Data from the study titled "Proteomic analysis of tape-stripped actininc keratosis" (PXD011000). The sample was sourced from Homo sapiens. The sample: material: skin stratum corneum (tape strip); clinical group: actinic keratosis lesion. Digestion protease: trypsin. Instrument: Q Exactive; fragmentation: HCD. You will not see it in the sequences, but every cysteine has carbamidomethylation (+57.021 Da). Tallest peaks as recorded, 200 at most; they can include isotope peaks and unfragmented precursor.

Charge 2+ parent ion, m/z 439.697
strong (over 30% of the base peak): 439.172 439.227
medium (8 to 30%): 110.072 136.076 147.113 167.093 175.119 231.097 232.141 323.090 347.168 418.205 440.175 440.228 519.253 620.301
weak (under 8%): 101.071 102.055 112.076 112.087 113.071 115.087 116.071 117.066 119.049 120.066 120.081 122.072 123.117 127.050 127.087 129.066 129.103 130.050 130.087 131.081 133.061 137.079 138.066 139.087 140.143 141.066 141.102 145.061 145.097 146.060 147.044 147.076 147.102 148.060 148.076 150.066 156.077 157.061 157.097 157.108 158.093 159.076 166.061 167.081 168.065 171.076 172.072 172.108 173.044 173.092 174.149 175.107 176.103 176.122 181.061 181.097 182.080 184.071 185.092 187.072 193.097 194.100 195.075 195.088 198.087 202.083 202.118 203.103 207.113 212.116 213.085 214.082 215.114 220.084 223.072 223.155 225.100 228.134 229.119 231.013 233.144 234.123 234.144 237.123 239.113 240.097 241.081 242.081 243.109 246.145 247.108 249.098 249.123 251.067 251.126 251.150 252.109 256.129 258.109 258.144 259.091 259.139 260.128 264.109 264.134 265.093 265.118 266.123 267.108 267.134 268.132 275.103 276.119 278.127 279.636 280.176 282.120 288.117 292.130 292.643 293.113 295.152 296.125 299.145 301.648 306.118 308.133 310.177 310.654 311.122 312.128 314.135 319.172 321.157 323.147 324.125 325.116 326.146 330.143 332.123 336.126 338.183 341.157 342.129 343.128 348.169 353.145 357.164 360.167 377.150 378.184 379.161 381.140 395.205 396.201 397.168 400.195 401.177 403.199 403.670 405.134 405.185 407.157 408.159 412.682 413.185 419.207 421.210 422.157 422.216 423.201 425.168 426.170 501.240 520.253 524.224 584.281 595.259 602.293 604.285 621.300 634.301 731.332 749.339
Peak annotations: 232.141 is y2, 418.205 is y4, 620.301 is y6, 347.168 is y3, 175.119 is y1, 519.253 is y5, 231.097 is a2, 241.081 is b2-H2O, 102.055 is a1, 259.091 is b2, 158.093 is y1-NH3, 621.300 is y6 M+1, 520.253 is y5 M+1, 419.207 is y4 M+1, 233.144 is y2 M+1, 342.129 is b3-H2O, 348.169 is y3 M+1, 215.114 is y2-NH3, 401.177 is y4-NH3, 112.087 is imm(R-NH3), 301.648 is y6-H2O^2, 501.240 is y5-H2O, 749.339 is y7, 234.144 is y2 M+2, 330.143 is y3-NH3, 176.122 is y1 M+1, 251.126 is y5-H2O^2, 602.293 is y6-H2O, 731.332 is y7-H2O, 260.128 is y5^2, 310.654 is y6^2, 400.195 is y4-H2O, 288.117 is internal-TAD, 157.108 is y1-H2O
Putative IDs:
#1 EETTADGR | high
Chemical formula: C33H55N11O17
Monoisotopic mass: 877.3777 Da
Cleavages seen: 7 of 7
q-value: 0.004
From protein: Fatty acid-binding protein 5 (FABP5, Q01469)
Protein positions: 74-81
Species: Homo sapiens